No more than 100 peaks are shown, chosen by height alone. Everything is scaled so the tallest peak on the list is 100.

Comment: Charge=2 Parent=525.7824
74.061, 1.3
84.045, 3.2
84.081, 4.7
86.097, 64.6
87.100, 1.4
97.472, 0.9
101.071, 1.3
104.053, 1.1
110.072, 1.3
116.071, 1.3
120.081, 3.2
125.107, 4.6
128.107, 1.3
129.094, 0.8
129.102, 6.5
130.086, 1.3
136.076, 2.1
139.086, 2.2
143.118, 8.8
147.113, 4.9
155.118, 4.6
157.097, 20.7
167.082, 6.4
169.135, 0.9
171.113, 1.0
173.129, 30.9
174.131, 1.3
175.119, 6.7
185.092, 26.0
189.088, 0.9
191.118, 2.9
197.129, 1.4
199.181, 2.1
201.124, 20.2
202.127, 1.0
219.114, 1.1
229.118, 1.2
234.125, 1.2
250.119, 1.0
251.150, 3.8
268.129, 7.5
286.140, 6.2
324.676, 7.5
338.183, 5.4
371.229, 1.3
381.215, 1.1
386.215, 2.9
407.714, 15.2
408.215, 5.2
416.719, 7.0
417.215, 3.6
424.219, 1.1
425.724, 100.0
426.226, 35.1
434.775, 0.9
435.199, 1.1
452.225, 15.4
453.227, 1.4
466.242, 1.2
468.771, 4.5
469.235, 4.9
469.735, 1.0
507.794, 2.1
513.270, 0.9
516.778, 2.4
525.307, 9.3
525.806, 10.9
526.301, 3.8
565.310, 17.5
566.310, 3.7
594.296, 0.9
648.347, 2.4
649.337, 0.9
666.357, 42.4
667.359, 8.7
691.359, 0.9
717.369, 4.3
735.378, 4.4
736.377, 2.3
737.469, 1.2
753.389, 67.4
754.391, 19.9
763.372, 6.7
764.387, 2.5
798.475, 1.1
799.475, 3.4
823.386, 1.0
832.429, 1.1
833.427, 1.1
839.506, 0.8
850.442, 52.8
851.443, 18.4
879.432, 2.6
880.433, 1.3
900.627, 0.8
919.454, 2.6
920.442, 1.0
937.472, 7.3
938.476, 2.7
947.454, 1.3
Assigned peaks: 175.119: y(1), 338.183: y(2), 452.225: y(3), 565.310: y(4), 666.357: y(5), 753.389: y(6), 850.442: y(7), 425.724: y(7)++, 937.472: y(8), 201.124: b(2), 435.199: y(3)-NH3, 648.347: y(5)-H2O, 324.676: y(5)-H2O++, 735.378: y(6)-H2O, 832.429: y(7)-H2O, 416.719: y(7)-H2O++, 417.215: y(7)-NH3++, 919.454: y(8)-H2O, 920.442: y(8)-NH3, 173.129: a(2), 516.778: parent-H2O++, 157.097: internal-SP-CO, 167.082: internal-SP-H2O, 185.092: internal-SP, 189.088: internal-ST, 268.129: internal-PST-H2O, 286.140: internal-PST, 513.270: internal-PSTIN, 74.061: immonium T, 86.097: immonium L/I, 136.076: immonium Y, 87.100: immonium L/I M+1, 174.131: a(2) M+1, 202.127: b(2) M+1, 426.226: y(7)++ M+1, 453.227: y(3) M+1, 566.310: y(4) M+1, 667.359: y(5) M+1, 736.377: y(6)-H2O M+1, 754.391: y(6) M+1, 833.427: y(7)-H2O M+1, 851.443: y(7) M+1, 938.476: y(8) M+1
Best match: LSPSTINYR (secure, 99%)
Precursor mass error: -0.3 ppm | Intensity explained: 79% | Backbone bonds with an ion: 8 of 8 | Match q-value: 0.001 | Source protein: S-methyl-5'-thioadenosine phosphorylase (mtnP, A0A3G8M640) | Observed mass: 1049.550 Da

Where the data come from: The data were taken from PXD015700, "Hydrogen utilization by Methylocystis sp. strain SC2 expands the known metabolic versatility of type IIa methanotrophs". Source organism: Methylocystis hydrogenophila. The sample: strain: SC2; material: cells. The protein sample was treated with trypsin for digestion. Run on Q Exactive.